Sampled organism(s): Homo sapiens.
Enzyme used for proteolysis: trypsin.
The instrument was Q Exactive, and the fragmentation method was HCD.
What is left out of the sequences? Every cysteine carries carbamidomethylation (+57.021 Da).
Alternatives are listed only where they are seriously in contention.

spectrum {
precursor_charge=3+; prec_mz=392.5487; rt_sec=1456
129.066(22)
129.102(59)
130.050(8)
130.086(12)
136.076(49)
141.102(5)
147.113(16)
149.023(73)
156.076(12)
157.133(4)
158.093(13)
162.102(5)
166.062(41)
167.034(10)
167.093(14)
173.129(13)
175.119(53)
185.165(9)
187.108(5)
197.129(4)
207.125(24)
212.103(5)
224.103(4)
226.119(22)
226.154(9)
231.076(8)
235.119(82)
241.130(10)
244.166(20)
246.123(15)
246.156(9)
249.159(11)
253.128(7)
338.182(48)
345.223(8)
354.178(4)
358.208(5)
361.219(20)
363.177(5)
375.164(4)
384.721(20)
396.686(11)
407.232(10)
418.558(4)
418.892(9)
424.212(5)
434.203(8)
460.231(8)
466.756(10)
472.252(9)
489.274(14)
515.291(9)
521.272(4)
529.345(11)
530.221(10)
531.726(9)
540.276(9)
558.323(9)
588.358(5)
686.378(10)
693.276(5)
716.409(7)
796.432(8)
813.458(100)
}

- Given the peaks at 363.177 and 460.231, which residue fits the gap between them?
  They sit 97.054 apart, and that matches proline (P) (residue mass 97.053).

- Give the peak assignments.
  b2 (129.066), y1-NH3 (158.093), y1 (175.119), b3 (226.119), y3 (361.219), b4 (363.177), y7 2+ (407.232), b5 (460.231), y8-H2O 2+ (466.756), y4-NH3 (472.252), y4 (489.274), int. PQVQS (540.276), y6 (716.409), y7-NH3 (796.432), y7 (813.458)

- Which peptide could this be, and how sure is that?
  GAPHPQVQSVR
Chance of being right: 99%